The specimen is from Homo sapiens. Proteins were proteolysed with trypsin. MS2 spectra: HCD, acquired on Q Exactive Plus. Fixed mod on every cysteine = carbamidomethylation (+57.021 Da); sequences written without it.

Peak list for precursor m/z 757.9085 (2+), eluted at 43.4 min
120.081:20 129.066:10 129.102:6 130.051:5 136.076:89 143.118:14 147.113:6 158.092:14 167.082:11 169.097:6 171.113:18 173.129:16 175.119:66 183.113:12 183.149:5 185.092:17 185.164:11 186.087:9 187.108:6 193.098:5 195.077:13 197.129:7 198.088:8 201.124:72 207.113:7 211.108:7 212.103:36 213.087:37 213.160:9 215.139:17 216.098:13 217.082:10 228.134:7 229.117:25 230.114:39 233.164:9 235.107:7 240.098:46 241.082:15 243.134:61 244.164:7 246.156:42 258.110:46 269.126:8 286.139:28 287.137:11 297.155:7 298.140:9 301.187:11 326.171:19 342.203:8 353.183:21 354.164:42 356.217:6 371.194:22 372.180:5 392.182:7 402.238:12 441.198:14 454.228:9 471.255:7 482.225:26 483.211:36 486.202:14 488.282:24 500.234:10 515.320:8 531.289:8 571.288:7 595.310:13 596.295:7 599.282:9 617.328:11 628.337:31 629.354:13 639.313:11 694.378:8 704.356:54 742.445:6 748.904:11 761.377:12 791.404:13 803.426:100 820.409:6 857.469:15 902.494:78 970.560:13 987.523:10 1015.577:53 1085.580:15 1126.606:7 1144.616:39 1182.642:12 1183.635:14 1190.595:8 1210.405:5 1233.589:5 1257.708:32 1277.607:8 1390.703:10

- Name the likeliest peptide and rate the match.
  QELELVVSELEAR
Probability: 0.99

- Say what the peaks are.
  m/z 158.092: y1-NH3
m/z 169.097: VS-H2O internal
m/z 175.119: y1
m/z 185.164: LV-CO internal
m/z 187.108: VS internal
m/z 213.160: LV internal
m/z 215.139: EL-CO internal
m/z 217.082: SE internal
m/z 230.114: a2
m/z 240.098: b2-H2O
m/z 241.082: b2-NH3
m/z 243.134: EL internal
m/z 246.156: y2
m/z 258.110: b2
m/z 342.203: ELV internal
m/z 353.183: b3-H2O
m/z 354.164: b3-NH3
m/z 356.217: LEL internal
m/z 371.194: b3
m/z 471.255: y4-NH3
m/z 482.225: b4-H2O
m/z 483.211: b4-NH3
m/z 488.282: y4
m/z 500.234: b4
m/z 595.310: b5-H2O
m/z 596.295: b5-NH3
m/z 617.328: y5
m/z 629.354: y11 2+
m/z 694.378: b6-H2O
m/z 704.356: y6
m/z 748.904: prec-H2O 2+
m/z 803.426: y7
m/z 902.494: y8
m/z 1015.577: y9
m/z 1126.606: y10-H2O
m/z 1144.616: y10
m/z 1257.708: y11

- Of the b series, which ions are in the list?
  b2, b3 and b4.

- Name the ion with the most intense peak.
  The ion observed at m/z 803.426 is y7. It represents the last 7 residues (VSELEAR), charge 1+.

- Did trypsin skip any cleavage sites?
  No.

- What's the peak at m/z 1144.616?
  The ion observed at m/z 1144.616 is y10. It represents the last 10 residues (ELVVSELEAR), charge 1+.